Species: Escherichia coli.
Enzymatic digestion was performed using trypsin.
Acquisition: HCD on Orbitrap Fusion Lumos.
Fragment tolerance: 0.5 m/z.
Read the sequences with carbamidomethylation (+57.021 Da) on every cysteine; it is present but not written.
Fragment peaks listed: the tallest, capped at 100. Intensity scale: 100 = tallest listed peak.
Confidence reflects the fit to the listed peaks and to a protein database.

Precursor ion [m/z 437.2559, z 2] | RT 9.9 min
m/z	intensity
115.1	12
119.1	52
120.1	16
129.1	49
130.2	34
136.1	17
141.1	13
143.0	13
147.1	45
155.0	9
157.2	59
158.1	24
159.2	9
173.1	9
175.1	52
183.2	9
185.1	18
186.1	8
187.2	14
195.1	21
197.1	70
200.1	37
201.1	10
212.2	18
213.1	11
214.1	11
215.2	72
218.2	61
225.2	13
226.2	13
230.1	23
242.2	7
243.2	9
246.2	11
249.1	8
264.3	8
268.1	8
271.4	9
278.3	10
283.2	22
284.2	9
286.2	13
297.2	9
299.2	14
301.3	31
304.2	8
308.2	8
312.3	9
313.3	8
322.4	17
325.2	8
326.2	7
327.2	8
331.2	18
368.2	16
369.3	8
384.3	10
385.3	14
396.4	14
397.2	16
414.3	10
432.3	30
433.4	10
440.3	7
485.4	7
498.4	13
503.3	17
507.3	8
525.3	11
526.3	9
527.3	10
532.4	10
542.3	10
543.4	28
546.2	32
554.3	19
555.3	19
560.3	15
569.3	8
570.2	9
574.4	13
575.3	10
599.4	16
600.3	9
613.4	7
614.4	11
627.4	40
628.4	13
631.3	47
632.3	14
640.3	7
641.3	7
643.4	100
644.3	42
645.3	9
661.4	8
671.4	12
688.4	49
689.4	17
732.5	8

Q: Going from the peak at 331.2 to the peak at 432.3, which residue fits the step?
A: Observed 101.1, residue mass 101.0, matched to threonine (T).

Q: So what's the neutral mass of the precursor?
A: 872.497 Da, calculated as (m/z − 1.00728) × 2.

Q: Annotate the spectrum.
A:
129.1	y1-H2O
147.1	y1
200.1	y2-H2O
215.2	a2
218.2	y2
225.2	b2-H2O
243.2	b2
286.2	a3
331.2	y3
414.3	y4-H2O or a4
432.3	y4
433.4	y4 iso1
525.3	b5-H2O
542.3	y5-H2O
543.4	b5 or y5-NH3
560.3	y5
613.4	y6-H2O
614.4	y6-NH3
631.3	y6
632.3	y6 iso1

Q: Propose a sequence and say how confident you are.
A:
1. ELAQTIAK | near certain

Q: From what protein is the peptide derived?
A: GDP-L-fucose synthase (fcl, P32055), residues 255 to 262.

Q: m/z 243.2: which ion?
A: Peak m/z 243.2 -> b2: the first 2 residues (EL), charge 1+.